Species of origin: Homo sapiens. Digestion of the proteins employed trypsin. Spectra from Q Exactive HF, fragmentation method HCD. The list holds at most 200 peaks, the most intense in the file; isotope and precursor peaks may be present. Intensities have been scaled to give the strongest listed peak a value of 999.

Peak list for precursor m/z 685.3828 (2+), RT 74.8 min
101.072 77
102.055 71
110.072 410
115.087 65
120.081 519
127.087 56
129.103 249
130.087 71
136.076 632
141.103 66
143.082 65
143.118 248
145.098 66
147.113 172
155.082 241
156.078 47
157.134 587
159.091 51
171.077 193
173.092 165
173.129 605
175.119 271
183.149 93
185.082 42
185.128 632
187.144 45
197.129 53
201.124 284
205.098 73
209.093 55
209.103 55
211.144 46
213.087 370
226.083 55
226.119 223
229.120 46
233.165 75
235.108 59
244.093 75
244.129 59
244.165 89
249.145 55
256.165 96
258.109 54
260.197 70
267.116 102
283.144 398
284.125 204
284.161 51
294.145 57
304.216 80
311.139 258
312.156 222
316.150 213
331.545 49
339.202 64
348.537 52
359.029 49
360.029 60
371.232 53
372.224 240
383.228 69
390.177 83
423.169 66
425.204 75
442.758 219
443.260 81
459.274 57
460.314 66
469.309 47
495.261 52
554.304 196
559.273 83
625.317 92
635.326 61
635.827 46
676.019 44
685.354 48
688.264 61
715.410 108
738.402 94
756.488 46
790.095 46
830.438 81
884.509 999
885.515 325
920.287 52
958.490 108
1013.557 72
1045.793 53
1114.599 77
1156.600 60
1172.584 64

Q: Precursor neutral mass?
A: Taking the proton mass 1.00728 off the m/z and then multiplying by 2 gives 1368.751 Da.

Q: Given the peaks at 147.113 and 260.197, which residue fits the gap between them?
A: Here the gap is 113.084, a match for leucine or isoleucine (L/I) with its residue mass of 113.084.

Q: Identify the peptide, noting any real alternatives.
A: ALATEPPTESLLK (prob. 99%)

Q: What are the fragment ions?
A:
- 147.113: y1
- 260.197: y2
- 460.314: y4
- 884.509: y8
- 442.758: y8 2+
- 1013.557: y9
- 1114.599: y10
- 185.128: b2
- 256.165: b3
- 129.103: y1-H2O
- 130.087: y1-NH3
- 339.202: b4-H2O
- 157.134: a2
- 425.204: internal TEPP
- 625.317: internal PPTESL
- 102.055: imm(E)
- 443.260: y8 2+ 13C
- 885.515: y8 13C